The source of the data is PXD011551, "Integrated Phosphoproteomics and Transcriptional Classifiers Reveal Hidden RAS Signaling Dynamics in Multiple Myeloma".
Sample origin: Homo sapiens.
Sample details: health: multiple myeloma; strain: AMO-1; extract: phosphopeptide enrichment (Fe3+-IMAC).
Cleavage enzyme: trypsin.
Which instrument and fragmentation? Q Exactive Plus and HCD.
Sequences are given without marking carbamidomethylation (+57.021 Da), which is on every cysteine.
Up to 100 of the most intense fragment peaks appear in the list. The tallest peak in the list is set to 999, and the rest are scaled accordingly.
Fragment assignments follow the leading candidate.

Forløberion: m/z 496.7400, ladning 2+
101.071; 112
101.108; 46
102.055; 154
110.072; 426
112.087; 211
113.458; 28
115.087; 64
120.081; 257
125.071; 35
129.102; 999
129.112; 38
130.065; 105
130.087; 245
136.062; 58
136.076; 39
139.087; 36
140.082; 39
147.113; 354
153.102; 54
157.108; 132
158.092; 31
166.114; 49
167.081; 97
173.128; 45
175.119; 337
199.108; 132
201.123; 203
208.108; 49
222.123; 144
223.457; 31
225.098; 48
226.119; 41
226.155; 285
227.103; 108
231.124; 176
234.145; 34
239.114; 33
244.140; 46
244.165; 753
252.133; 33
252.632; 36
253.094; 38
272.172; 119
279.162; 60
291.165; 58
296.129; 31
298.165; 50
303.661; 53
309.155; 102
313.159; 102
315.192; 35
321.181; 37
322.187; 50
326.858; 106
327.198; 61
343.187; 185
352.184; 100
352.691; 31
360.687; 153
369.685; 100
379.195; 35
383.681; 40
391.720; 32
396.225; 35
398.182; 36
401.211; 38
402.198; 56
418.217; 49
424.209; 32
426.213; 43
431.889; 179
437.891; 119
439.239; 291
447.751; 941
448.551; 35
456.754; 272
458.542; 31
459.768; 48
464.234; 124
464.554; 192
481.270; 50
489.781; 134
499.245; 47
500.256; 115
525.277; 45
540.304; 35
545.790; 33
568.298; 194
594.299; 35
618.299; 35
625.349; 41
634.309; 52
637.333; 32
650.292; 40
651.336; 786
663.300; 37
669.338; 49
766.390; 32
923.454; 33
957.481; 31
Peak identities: 101.071 imm. Q; 101.108 imm. K; 112.087 imm. R-NH3; 129.102 y1-H2O; 129.112 a1; 130.087 y1-NH3; 147.113 y1; 226.155 y2-H2O; 244.165 y2; 315.192 a2; 343.187 b2; 447.751 p-H3PO4^2; 540.304 a4; 568.298 b4; 650.292 y5; 651.336 b5-H3PO4
Peptide: RWPQT(+79.97)PK (confidence 98%)
Modified residues: phosphorylation on T5
Molecular formula: C42H66N13O13P
Calculated monoisotopic mass: 991.4641 Da
Error: +1.4 ppm
Cleavages seen: 4 of 6
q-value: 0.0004
From protein: Proliferation marker protein Ki-67 (MKI67, P46013)
Stretches of unproven order: R1-W2, P3-Q4